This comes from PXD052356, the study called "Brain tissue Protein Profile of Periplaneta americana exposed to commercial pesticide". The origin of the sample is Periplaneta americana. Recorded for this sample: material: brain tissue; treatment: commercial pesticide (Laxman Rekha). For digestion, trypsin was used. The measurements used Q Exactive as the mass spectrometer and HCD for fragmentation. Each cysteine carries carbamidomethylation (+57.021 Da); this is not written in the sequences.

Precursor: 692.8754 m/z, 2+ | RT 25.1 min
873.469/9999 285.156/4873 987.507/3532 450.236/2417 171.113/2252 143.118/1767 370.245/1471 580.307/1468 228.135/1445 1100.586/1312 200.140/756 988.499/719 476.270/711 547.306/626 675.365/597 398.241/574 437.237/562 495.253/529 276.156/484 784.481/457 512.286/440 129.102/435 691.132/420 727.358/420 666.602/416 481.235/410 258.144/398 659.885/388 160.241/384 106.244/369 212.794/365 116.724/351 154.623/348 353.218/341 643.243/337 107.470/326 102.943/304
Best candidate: GLNLNPTQATVEK
ID confidence: almost certain
Could also be: none found
Molecular formula: C59H101N17O21; Calculated monoisotopic mass: 1383.7358 Da; Precursor error: +0.3 ppm; Protein: Myosin light chain alkali (G8XWV3); Residues: 39-51; Precursor neutral mass: 1383.736 Da; Stretches of unproven order: G1-L2, P6-T7, T10-V11, E12-K13
Peak assignments: y1-H2O = 129.10 | a2 = 143.12 | b2 = 171.11 | internal LN-CO = 200.14 | internal LN = 228.14 | y2-H2O = 258.14 | y2 = 276.16 | b3 = 285.16 | a4 = 370.25 | b4 = 398.24 | y8 2+ = 437.24 | y4 = 476.27 | b5-NH3 = 495.25 | b5 = 512.29 | y5 = 547.31 | y6 = 675.37 | y8 = 873.47 | y9 = 987.51 | y10 = 1100.59